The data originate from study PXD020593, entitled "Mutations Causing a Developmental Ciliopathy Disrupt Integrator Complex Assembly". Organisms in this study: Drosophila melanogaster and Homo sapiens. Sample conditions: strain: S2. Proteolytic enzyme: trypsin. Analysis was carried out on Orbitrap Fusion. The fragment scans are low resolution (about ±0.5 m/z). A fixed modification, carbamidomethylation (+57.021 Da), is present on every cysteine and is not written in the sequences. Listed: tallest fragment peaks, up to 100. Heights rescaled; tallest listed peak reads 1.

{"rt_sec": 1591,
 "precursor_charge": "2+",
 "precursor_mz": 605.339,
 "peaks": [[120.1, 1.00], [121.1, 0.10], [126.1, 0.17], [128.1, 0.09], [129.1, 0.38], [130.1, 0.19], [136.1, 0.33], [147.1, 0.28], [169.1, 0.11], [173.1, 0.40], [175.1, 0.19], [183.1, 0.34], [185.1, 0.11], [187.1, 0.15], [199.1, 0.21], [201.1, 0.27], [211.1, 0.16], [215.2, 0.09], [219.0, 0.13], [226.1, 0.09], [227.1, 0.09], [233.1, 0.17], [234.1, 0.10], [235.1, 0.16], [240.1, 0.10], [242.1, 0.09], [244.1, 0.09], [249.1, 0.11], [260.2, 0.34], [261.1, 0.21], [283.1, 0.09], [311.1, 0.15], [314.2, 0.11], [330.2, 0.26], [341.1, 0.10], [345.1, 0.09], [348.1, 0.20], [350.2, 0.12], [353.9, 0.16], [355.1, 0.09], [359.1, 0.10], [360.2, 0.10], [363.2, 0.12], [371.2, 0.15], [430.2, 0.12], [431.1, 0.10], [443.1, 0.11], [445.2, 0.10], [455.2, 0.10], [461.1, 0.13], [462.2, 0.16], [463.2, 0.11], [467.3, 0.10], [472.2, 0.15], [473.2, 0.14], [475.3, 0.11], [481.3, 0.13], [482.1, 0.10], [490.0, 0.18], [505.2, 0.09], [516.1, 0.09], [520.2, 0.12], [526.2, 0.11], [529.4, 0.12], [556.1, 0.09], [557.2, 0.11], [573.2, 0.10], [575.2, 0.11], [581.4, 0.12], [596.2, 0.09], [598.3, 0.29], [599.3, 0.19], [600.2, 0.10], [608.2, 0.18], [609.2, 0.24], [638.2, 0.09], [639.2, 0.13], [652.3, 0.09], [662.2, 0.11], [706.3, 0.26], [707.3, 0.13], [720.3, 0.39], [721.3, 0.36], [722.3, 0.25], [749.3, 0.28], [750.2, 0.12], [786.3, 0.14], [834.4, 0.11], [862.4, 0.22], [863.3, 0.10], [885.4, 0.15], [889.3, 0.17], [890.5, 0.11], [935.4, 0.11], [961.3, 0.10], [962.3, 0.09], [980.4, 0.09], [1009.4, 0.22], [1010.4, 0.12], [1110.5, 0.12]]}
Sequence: VTFLSSLVESK - 99%
Share of listed intensity explained: 35%
Cleavages seen: 10 of 10
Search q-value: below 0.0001
Neutral mass: 1208.663 Da
Interpreted peaks:
m/z 147.1: y1
m/z 234.1: y2
m/z 363.2: y3
m/z 462.2: y4
m/z 575.2: y5
m/z 662.2: y6
m/z 749.3: y7
m/z 862.4: y8
m/z 1009.4: y9
m/z 1110.5: y10
m/z 201.1: b2
m/z 348.1: b3
m/z 461.1: b4
m/z 129.1: y1-18
m/z 345.1: y3-18
m/z 183.1: b2-18
m/z 330.2: b3-18
m/z 443.1: b4-18
m/z 173.1: a2
m/z 720.3: a7
m/z 596.2: parent-18^2+
m/z 120.1: imm. F
m/z 750.2: y7 isotope
m/z 863.3: y8 isotope
m/z 1010.4: y9 isotope